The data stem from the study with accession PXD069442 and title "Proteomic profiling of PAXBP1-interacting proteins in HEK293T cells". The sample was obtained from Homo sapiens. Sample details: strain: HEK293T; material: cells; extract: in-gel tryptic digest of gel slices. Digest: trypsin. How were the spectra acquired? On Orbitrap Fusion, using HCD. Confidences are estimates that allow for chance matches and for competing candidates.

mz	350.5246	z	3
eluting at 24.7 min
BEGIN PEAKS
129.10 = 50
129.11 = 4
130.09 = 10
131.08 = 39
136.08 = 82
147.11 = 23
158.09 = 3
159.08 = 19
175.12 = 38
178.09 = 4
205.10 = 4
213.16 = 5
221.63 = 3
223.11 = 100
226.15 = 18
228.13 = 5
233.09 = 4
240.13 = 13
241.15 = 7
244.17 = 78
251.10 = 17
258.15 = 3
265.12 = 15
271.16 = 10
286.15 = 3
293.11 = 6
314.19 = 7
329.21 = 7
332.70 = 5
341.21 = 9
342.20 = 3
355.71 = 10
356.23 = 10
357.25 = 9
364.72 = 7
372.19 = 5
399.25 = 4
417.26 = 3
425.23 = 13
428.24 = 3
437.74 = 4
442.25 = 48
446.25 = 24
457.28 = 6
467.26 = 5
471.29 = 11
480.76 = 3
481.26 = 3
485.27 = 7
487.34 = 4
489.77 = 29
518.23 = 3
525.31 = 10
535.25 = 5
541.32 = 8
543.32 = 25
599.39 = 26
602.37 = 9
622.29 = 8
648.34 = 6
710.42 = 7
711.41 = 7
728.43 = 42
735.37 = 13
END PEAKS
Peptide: ASYEKNLPK
Probability correct: 0.99
Monoisotopic mass: 1048.5553 Da
Bonds covered: 8 of 8
Source protein: Arf-GAP with coiled-coil, ANK repeat and PH domain-containing protein 2 (ACAP2, Q15057)
Protein positions: 613-621
Marked peaks:
ion	m/z
y1 +K	147.11
y2 +P	244.17
y3 +L	357.25
y4 +N	471.29
y5 +K	599.39
y6 +E	728.43
y6^2+	364.72
y7^2+ +Y	446.25
y8^2+ +S	489.77
b2 +AS	159.08
y1-18	129.10
y1-17	130.09
y2-18	226.15
y6-18	710.42
y6-18^2+	355.71
y7-17^2+	437.74
y8-18^2+	480.76
y8-17^2+	481.26
a2	131.08
internal-SY-28	223.11
internal-NL	228.13
internal-SY-18	233.09
internal-EK-18	240.13
internal-SY	251.10
internal-EK	258.15
internal-YE-28	265.12
internal-YE	293.11
internal-KNL	356.23
internal-EKN	372.19
internal-EKNL	485.27
internal-YEKN	535.25
Imm-Y	136.08